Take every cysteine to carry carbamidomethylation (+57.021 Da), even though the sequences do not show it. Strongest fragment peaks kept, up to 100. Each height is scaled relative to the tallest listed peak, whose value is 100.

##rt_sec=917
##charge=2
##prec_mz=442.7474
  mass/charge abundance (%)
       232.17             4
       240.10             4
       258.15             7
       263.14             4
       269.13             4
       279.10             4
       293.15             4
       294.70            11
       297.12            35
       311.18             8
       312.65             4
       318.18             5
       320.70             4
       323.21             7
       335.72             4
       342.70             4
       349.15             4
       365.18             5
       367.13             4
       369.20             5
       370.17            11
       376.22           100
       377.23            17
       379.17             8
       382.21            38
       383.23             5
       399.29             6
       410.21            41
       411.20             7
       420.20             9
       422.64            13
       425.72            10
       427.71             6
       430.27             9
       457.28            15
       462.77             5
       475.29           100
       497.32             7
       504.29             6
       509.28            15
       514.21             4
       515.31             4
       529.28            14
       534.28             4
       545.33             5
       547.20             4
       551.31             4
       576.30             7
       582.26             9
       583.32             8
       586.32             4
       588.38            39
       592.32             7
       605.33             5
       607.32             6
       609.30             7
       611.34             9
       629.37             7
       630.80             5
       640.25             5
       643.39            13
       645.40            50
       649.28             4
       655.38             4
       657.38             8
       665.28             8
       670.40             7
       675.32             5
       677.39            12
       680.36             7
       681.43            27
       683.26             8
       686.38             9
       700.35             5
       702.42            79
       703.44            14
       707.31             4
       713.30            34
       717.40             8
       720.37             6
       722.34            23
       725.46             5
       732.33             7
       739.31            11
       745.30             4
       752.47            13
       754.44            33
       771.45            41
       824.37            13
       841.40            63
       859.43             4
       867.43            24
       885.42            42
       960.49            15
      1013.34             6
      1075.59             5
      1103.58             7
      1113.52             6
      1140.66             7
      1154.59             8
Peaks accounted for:
ion	m/z
y3	376.22
y4	475.29
y5	588.38
y5++	294.70
y6	645.40
y7	702.42
b3	240.10
b4	297.12
b5	410.21
b6	509.28
y2-NH3	258.15
y4-H2O	457.28
y7-H2O++	342.70
b7-H2O	592.32
b8-H2O	720.37
a4	269.13
a5	382.21
Match: [-17.0265]-QAGGLVTQK, 99%
Mods: cyclisation to pyroglutamate on the N-terminus
Calculated mass: 883.4763 Da
Share of listed intensity explained: 41%
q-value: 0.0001
Order taken from the database: Q1-A2, T7-K9

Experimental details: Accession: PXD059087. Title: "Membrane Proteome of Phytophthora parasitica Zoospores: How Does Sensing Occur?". Organism of origin: Phytophthora nicotianae. The sample: material: zoospore flagella membrane fraction; time: zoospore stage; medium: V8 liquid medium, then 2% water agar for 7 days, zoospores released in water; extract: membrane-enriched (Mem-PER), SDS-PAGE gel band in-gel tryptic digest. Peptides were produced with trypsin as the protease. Data acquired on timsTOF Pro.